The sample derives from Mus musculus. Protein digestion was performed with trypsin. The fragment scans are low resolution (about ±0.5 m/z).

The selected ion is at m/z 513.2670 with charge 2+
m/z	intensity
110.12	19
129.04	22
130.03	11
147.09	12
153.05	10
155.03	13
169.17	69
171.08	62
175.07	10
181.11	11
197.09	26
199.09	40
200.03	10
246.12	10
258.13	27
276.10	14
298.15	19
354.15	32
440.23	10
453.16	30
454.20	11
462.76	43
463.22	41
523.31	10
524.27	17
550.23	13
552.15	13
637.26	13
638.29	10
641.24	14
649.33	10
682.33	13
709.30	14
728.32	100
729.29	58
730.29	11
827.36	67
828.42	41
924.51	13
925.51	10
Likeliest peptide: TPVSEHLDK (almost certain)
Chemical formula: C44H72N12O16; Precursor mass error: +0.5 ppm; Share of listed intensity explained: 55%; Protein match: Alpha-N-acetylgalactosaminide alpha-2,6-sialyltransferase 1 (St6galnac1, Q9QZ39); Protein positions: 124-132; Taxon: Mus musculus
Ions assigned:
y6 728.32
y7 827.36
a2 171.08
y6 isotope 729.29
y8^2+ 462.76
y7 isotope 828.42
b2 199.09
y1-H2O 129.04
immonium H 110.12
b3 298.15
y5 641.24
y8 924.51
y1 147.09
b2-H2O 181.11
b8^2+ 440.23
y8 isotope 925.51